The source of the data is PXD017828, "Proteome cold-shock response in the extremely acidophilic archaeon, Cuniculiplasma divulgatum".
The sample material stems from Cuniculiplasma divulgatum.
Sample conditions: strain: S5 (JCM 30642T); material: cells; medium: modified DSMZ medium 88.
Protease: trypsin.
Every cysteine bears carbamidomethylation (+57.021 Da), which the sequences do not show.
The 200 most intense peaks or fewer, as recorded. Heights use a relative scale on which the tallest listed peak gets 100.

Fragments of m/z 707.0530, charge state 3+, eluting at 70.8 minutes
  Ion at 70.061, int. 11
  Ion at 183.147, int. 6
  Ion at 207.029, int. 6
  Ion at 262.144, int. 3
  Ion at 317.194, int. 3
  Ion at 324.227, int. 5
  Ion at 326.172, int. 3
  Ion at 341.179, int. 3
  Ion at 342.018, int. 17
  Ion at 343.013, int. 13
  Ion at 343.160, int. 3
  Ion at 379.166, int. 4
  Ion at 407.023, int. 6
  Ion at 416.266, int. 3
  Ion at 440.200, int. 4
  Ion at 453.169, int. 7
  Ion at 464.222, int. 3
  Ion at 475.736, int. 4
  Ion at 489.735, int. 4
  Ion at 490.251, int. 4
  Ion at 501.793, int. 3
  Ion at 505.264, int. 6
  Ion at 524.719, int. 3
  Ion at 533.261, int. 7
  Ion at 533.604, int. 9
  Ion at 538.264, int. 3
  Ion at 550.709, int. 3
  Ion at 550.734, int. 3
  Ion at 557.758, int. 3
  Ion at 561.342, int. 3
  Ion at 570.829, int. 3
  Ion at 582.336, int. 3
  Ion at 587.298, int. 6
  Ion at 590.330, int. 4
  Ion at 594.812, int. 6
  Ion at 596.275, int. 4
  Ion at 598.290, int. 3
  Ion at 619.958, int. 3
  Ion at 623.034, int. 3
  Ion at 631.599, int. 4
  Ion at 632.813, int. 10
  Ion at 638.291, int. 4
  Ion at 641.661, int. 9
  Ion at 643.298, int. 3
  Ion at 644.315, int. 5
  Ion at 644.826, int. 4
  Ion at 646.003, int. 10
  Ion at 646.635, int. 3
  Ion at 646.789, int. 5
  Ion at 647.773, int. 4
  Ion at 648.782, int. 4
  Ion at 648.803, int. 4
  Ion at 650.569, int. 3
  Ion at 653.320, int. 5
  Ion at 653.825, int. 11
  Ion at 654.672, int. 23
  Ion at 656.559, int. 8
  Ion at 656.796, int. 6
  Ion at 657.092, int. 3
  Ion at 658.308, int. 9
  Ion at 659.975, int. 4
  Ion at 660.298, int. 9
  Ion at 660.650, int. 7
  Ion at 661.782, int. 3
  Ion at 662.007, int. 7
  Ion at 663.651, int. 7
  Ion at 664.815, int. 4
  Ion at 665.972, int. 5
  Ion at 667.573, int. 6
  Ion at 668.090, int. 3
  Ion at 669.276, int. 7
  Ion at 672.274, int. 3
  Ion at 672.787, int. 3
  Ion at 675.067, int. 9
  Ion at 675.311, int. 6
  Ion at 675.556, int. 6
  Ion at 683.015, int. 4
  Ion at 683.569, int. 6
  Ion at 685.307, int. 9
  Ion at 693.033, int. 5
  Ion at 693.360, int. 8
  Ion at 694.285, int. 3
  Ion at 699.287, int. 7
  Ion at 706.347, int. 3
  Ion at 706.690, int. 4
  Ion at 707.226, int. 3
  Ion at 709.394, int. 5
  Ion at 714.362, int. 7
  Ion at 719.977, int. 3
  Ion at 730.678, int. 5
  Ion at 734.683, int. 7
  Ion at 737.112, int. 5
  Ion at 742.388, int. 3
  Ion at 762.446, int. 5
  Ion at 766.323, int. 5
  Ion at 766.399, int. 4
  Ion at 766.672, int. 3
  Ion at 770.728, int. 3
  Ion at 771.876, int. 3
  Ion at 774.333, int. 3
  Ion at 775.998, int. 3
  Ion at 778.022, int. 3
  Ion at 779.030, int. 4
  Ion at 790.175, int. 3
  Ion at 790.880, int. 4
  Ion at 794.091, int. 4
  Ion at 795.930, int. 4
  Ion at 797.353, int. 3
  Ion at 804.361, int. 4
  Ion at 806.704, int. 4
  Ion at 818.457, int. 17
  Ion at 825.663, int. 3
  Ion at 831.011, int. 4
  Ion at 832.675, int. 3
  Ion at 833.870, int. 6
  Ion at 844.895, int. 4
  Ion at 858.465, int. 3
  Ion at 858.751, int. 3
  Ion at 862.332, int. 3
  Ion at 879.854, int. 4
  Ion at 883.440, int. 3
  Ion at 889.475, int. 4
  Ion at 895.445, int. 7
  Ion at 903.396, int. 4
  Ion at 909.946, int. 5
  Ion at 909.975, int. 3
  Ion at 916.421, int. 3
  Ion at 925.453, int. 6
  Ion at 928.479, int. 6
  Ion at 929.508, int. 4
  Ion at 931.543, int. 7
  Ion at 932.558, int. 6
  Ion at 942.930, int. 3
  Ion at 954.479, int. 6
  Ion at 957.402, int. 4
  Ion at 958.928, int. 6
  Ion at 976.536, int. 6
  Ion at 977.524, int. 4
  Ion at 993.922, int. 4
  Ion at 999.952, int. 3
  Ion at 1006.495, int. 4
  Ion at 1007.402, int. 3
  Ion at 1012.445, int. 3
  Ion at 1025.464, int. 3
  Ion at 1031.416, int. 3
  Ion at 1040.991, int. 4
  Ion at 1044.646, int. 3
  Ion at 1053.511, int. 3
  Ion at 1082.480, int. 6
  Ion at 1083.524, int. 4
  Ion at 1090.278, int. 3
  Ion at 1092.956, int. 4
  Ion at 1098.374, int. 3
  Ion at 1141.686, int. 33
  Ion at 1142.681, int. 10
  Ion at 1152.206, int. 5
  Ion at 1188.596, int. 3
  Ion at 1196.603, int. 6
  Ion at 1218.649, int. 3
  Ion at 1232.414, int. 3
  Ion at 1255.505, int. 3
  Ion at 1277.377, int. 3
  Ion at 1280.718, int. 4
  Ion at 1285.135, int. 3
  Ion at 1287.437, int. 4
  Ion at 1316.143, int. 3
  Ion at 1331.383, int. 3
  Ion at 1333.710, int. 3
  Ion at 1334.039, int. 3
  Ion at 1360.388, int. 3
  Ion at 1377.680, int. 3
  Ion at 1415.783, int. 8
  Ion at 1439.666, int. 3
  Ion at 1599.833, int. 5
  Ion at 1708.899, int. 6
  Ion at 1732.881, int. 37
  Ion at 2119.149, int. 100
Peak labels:
* 505.264 = y5+
* 818.457 = y8+ +LTV
* 931.543 = y9+ +I
* 1044.646 = y10+ +I
* 1141.686 = y11+ +P
* 440.200 = b8++
* 489.735 = b9++ +V
* 538.264 = b10++ +P
* 1188.596 = b11+ +I
* 594.812 = b11++
* 858.465 = b16++
* 587.298 = y6-NH3+
* 2119.149 = prec+
* 1142.681 = y11+ isotope
Proposed peptides:
1. TKDFAGMQVPIILTVTDAAK | 0.90
Modifications: none; Formula: C95H159N23O29S; Theoretical neutral mass: 2118.1395 Da; Precursor mass error: -1.1 ppm; Bond coverage: 7 of 19; Protein match: Large ribosomal subunit protein uL11 (rpl11, A0A1N5SI78); Observed mass: 2118.137 Da; Residues whose order the peaks leave open: T1-Q8, L13-V15, D17-K20